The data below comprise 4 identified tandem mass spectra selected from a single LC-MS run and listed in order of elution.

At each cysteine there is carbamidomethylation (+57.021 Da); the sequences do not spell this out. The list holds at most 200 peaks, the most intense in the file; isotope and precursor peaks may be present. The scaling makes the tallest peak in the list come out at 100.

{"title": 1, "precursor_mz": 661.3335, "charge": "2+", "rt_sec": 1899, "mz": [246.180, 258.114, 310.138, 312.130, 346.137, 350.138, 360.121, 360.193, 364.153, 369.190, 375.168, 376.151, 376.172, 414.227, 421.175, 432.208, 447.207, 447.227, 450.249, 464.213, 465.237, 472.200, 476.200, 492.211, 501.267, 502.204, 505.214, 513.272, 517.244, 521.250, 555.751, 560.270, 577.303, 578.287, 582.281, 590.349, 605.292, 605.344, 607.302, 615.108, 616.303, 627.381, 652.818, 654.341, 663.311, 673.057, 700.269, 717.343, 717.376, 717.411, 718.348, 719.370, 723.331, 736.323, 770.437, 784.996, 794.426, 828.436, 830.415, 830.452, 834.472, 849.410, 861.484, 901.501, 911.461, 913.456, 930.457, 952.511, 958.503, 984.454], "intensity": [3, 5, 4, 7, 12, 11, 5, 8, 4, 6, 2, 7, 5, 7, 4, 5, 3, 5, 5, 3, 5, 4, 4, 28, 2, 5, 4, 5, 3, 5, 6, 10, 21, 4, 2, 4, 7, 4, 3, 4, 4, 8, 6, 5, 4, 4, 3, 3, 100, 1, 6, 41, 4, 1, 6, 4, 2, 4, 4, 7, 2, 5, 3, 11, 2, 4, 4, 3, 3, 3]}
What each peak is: 521.250 y(5) | 717.376 y(7) | 830.452 y(8) | 901.501 y(9) | 258.114 b(3) | 421.175 b(4) | 492.211 b(5) | 605.292 b(6) | 376.172 y(3)-NH3 | 447.207 y(4)-NH3 | 911.461 b(10)-H2O | 464.213 a(5) | 577.303 a(6) | 652.818 p-NH3 2+ | 350.138 int. GEY | 364.153 int. EYA
Top hit: AGEYAIPVGASMR
Confidence: highly likely
PTMs: none | Calculated monoisotopic mass: 1320.6496 Da | Error: +2.1 ppm

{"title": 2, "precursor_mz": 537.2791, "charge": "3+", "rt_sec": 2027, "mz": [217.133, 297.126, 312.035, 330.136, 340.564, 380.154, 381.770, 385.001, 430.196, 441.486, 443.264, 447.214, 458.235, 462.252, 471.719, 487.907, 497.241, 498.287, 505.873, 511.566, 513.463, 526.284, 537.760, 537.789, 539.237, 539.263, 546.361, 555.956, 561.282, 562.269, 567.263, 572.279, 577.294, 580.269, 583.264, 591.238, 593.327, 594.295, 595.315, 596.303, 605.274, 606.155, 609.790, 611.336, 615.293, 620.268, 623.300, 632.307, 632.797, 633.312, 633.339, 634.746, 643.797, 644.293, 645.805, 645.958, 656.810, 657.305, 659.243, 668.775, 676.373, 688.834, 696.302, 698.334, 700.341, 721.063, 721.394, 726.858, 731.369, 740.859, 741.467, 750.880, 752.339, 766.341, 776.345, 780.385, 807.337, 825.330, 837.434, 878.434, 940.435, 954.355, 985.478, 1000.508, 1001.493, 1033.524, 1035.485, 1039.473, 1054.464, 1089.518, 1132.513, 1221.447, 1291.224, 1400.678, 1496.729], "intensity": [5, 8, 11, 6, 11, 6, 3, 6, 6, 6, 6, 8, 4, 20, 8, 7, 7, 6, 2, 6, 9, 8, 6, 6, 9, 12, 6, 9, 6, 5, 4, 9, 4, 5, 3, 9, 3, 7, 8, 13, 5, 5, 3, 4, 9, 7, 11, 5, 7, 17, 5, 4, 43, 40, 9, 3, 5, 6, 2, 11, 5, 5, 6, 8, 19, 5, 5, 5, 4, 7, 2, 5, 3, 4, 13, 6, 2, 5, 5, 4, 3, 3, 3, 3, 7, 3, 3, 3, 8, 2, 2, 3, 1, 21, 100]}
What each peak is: 462.252 y(4) | 615.293 y(10) 2+ | 643.797 y(11) 2+ | 700.341 y(12) 2+ | 1496.729 y(13) | 611.336 b(6) | 688.834 b(12) 2+ | 593.327 b(6)-H2O | 1000.508 b(9)-NH3 | 644.293 y(11) 2+ 13C
Top hit: LPLGTEYDKMIDSK
Confidence: almost certain
PTMs: none | Calculated monoisotopic mass: 1608.8069 Da | Error: +5.3 ppm

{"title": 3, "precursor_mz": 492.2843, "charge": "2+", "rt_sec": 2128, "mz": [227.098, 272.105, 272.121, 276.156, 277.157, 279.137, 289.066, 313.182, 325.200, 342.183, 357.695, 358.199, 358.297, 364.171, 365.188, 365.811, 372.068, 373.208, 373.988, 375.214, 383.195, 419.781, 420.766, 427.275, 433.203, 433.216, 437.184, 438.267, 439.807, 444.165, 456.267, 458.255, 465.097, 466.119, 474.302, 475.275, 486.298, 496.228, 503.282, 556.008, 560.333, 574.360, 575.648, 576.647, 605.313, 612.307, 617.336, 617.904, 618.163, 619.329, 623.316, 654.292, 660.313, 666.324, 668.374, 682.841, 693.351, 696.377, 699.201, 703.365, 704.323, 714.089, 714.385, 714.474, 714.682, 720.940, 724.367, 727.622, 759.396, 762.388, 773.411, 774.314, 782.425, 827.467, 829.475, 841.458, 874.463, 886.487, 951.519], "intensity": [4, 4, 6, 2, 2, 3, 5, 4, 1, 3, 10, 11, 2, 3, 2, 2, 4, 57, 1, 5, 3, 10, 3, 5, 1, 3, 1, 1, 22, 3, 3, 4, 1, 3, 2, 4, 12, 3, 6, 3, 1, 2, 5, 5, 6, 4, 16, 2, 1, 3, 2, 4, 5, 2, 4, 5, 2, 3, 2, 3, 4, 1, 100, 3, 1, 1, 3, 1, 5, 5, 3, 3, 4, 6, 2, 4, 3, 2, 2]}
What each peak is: 276.156 y(2) | 373.208 y(3) | 486.298 y(4) | 617.336 y(5) | 714.385 y(6) | 357.695 y(6) 2+ | 827.467 y(7) | 696.377 y(6)-H2O | 342.183 int. IPM
Top hit: GVIPMIPEK
Confidence: almost certain
PTMs: none | Calculated monoisotopic mass: 982.5521 Da | Error: +1.9 ppm

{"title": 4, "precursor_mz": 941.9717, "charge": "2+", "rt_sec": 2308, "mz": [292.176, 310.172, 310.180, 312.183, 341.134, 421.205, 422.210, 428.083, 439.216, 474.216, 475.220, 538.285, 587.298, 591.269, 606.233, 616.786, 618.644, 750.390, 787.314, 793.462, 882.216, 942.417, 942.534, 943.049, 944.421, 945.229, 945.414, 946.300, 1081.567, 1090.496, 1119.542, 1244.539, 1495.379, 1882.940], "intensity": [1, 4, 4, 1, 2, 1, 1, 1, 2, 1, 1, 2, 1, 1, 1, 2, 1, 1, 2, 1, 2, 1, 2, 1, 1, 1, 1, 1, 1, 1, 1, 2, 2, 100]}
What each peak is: 310.180 y(2) | 439.216 y(3) | 538.285 y(4) | 474.216 b(4) | 587.298 b(5) | 1090.496 b(10) | 616.786 b(12) 2+ | 421.205 y(3)-H2O | 1882.940 p | 422.210 y(3)-H2O 13C
Top hit: MRGELPSGFDAAIVEYK
Confidence: highly likely
PTMs: none | Calculated monoisotopic mass: 1881.9295 Da | Error: -0.3 ppm

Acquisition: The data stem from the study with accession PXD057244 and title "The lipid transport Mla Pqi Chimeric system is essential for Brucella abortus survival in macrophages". The material is from Brucella abortus. Experimental condition: material: cell lysate; extract: Strep-tag affinity pull-down of MpcA (MagStrep XT beads). The enzyme used for digestion was trypsin. Recorded on timsTOF Pro.